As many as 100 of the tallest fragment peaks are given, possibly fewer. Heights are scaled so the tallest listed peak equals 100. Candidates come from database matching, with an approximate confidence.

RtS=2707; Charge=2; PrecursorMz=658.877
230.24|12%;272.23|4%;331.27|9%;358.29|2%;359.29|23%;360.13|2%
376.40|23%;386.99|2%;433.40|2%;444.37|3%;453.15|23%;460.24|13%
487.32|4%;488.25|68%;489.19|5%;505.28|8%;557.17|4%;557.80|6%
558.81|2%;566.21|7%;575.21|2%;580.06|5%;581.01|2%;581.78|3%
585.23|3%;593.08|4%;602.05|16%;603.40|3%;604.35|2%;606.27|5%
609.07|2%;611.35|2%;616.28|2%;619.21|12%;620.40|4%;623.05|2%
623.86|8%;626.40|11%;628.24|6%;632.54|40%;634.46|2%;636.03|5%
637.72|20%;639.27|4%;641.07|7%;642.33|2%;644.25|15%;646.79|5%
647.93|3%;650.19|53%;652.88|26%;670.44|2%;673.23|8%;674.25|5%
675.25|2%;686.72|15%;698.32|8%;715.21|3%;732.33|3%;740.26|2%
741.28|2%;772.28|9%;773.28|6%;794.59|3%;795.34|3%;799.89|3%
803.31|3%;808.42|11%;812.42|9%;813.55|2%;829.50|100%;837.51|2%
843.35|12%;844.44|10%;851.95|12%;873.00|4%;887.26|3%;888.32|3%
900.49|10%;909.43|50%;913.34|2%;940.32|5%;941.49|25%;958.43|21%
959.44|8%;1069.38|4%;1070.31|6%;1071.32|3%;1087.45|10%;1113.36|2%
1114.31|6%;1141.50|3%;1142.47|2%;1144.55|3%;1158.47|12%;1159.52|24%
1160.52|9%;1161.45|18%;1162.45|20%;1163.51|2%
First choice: (tmt)-EEPLNEK(tmt) - 99%
Molecular formula: C52[13C]8H99N11[15N]2O19
Cleavages seen: 6 of 6
Protein: Mitochondrial inner membrane m-AAA protease component AFG3L2 (Afg3l2, Q8JZQ2)
Observed mass: 1315.739 Da
Peaks accounted for:
mz,ion
331.27,a1
359.29,b1
360.13,b1 isotope
376.40,y1
460.24,a2
487.32,y2-H2O
488.25,b2
489.19,b2 isotope
505.28,y2
557.17,a3
585.23,b3
619.21,y3
620.40,y3 isotope
650.19,p-H2O++
670.44,a4
698.32,b4
732.33,y4
795.34,b5-NH3
812.42,b5
813.55,b5 isotope
829.50,y5
941.49,b6
958.43,y6
959.44,y6 isotope

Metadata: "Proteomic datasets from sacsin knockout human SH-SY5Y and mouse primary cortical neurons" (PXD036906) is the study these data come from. The sample comes from Mus musculus. Digestion enzyme: trypsin. Spectra were acquired by CID fragmentation. The fragment scans are low resolution (about ±0.5 m/z).